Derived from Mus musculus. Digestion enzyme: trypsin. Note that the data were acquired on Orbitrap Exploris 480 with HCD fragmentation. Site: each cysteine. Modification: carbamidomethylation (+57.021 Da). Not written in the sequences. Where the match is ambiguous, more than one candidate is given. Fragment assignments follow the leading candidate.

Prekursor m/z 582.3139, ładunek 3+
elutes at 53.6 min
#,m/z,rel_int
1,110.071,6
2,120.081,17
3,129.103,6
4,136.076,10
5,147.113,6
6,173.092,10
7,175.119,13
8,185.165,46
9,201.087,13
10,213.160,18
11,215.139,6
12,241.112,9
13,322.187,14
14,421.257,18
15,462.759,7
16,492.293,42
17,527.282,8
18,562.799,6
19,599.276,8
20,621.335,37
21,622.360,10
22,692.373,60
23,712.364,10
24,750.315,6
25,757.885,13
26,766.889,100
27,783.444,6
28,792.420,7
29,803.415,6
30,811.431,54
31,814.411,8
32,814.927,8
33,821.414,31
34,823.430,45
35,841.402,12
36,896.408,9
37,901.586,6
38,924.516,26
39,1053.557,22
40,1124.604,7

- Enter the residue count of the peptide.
  The peptide is 15 residues long.

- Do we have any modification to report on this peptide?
  No, none to report.

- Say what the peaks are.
  immonium F = 120.081 | internal-EA-CO = 173.092 | y1 = 175.119 | a2 = 185.165 | internal-EA = 201.087 | b2 = 213.160 | y2 = 322.187 | y3 = 421.257 | b8²⁺ = 462.759 | y4 = 492.293 | b9²⁺ = 527.282 | b10²⁺ = 562.799 | y5 = 621.335 | y6 = 692.373 | y13-H2O²⁺ = 757.885 | y13²⁺ = 766.889 | b7 = 811.431 | y7 = 821.414 | y14²⁺ = 823.430 | b8 = 924.516 | b9 = 1053.557 | b10 = 1124.604

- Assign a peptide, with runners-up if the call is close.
  VLSRPEELEAEAVFR
Estimated confidence: secure
Competing matches: -

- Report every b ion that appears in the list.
  b2, b7, b8, b9 and b10.